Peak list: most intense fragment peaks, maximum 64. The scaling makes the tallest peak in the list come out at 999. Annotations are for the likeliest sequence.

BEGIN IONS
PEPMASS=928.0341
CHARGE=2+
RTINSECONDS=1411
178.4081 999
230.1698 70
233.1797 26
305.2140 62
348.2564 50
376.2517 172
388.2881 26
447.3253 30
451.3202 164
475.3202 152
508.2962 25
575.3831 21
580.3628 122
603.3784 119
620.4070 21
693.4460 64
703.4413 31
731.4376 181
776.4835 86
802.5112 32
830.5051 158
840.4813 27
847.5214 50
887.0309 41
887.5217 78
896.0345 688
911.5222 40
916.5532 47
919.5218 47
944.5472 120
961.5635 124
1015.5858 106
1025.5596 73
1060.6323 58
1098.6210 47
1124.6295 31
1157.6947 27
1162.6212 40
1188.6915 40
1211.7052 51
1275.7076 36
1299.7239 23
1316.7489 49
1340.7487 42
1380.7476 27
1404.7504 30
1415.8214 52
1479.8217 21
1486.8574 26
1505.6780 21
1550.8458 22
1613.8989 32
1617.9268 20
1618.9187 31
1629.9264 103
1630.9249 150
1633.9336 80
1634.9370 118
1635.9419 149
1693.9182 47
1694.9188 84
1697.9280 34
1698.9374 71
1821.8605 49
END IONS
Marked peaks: {"896.0345": "p-CH4SO++", "731.4376": "b4", "376.2517": "b1", "451.3202": "y1", "830.5051": "b5", "475.3202": "b2", "961.5635": "y6-CH4SO", "580.3628": "y2", "944.5472": "b6", "603.3784": "b3", "1015.5858": "b7", "776.4835": "y4-CH4SO", "1025.5596": "y6", "693.4460": "y3", "305.2140": "tag ion", "1060.6323": "y7-CH4SO", "1415.8214": "y10-CH4SO", "1211.7052": "b9-CH4SO", "348.2564": "a1", "847.5214": "y5-CH4SO", "1316.7489": "y9-CH4SO", "916.5532": "a6", "919.5218": "p-NH3++", "1098.6210": "b8-CH4SO", "1340.7487": "b10-CH4SO", "1162.6212": "b8", "1188.6915": "y8-CH4SO", "911.5222": "y5", "1275.7076": "b9", "802.5112": "a5", "703.4413": "a4", "1124.6295": "y7", "1404.7504": "b10", "447.3253": "a2", "840.4813": "y4", "1380.7476": "y9", "575.3831": "a3", "1479.8217": "y10"}
Sequence: [TMTpro]-AVQQVNAM[Oxidation]IEK[TMTpro]
Match probability: 99%
Formula: C68[13C]14H141N17[15N]4O24S; Calculated monoisotopic mass: 1854.0530 Da; Error: +0.3 ppm; Intensity explained: 58%; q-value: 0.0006; Protein match: Deoxyhypusine synthase (DHPS, P49366); Protein positions: 62-72; Protein's organism: Homo sapiens; Measured neutral mass: 1854.054 Da

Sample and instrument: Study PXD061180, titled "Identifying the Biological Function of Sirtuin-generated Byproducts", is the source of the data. Taxon: Homo sapiens. Conditions of this sample: strain: HCT116; material: cell lysate; extract: soluble fraction after 48-58 °C heat gradient; multiplexed treatments: water control, O-acetyl-ADP-ribose, ADP-ribose, nicotinamide, NAD, AMP (1 mM each). Proteins were proteolysed with trypsin. MS2 spectra: HCD, acquired on Orbitrap Fusion Lumos.